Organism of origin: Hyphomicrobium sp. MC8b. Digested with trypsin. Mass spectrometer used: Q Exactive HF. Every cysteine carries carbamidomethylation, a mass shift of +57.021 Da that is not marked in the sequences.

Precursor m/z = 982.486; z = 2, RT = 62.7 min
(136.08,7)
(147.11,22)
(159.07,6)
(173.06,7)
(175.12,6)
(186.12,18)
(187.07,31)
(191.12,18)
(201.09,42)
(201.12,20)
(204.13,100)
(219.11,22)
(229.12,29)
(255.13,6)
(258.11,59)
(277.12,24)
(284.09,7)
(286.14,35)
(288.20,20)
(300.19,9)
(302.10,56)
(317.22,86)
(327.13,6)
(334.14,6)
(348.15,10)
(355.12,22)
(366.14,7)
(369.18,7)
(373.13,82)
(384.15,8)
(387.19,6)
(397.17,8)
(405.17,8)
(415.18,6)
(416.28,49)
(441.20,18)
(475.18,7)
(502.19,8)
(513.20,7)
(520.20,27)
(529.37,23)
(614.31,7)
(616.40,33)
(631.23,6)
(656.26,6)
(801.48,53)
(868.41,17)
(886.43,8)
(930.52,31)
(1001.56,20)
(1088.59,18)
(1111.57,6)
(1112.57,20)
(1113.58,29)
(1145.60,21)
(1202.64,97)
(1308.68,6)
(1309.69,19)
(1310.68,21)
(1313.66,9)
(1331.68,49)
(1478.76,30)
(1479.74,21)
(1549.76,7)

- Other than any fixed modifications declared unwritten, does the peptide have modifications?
  No reportable modification.

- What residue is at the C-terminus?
  Lysine (K)

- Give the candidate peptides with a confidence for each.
  IDGEAFEGGSAEGQSLVIGK
Match probability: 0.99

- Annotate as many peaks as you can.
  y1 = 147.11, y2 = 204.13, y3 = 317.22, y4 = 416.28, y5 = 529.37, y6 = 616.40, y8 = 801.48, y9 = 930.52, y10 = 1001.56, y11 = 1088.59, y12 = 1145.60, y13 = 1202.64, y14 = 1331.68, y15 = 1478.76, y16 = 1549.76, b2 = 229.12, b3 = 286.14, b4 = 415.18, y2-H2O = 186.12, y3-NH3 = 300.19, y14-H2O = 1313.66, b4-H2O = 397.17, a2 = 201.12, internal-SA = 159.07, internal-DG = 173.06, internal-GE = 187.07, internal-AF-CO = 191.12, internal-EA = 201.09, internal-AF = 219.11, internal-GEA = 258.11, internal-FE = 277.12, internal-DGE-H2O = 284.09, internal-DGE = 302.10, internal-FEG = 334.14, internal-EAF = 348.15, internal-DGEA = 373.13, internal-GEAF = 405.17

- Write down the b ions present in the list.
  b2, b3 and b4.